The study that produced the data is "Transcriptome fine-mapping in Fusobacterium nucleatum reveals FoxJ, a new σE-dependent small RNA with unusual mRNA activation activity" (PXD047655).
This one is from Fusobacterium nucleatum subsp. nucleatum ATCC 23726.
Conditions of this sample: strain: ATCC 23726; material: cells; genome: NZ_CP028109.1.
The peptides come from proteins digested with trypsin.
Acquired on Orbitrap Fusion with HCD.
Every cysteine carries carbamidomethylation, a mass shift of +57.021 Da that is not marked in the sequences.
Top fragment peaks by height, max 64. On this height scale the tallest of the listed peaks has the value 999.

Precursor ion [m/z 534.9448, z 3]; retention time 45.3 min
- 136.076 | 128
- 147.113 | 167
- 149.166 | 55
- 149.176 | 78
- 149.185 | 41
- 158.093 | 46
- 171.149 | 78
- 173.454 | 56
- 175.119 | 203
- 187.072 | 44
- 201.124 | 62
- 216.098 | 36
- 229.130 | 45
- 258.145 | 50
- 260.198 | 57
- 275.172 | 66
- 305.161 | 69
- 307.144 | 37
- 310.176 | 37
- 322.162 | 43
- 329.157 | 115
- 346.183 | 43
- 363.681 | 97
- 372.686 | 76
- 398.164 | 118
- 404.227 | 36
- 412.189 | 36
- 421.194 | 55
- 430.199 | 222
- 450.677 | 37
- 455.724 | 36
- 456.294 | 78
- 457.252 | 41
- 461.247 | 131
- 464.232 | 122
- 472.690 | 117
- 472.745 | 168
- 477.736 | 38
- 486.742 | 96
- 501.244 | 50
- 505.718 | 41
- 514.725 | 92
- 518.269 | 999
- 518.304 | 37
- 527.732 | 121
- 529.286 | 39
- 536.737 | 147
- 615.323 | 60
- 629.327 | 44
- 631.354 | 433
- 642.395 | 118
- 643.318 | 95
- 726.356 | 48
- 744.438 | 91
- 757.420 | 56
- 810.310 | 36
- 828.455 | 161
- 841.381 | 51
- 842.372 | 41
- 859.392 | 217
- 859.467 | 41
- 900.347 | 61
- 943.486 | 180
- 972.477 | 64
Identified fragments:
158.093 y1-NH3+
175.119 y1+
187.072 int. GE
216.098 int. GSA
229.130 b4++
322.162 b6++
329.157 b3+
363.681 b7-H2O++
372.686 b7++
404.227 y4+
421.194 b8-H2O++
430.199 b8++
457.252 b4+
461.247 y5+
477.736 b9-H2O++
486.742 b9++
501.244 y6-NH3+
518.269 y6+
615.323 a6+
629.327 y13-NH3++
631.354 y7+
643.318 b6+
726.356 b7-H2O+
744.438 y8+
841.381 b8-H2O+
842.372 b8-NH3+
859.392 b8+
859.467 y9+
943.486 y10-NH3+
972.477 b9+
Best match: RGDKGETDLLGGSAAR
Match probability: 0.99
Error: +0.3 ppm; Intensity explained: 59%; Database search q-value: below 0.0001; Protein's organism: Fusobacterium nucleatum; Stretches of unproven order: R1-D3, G5-E6, S13-A15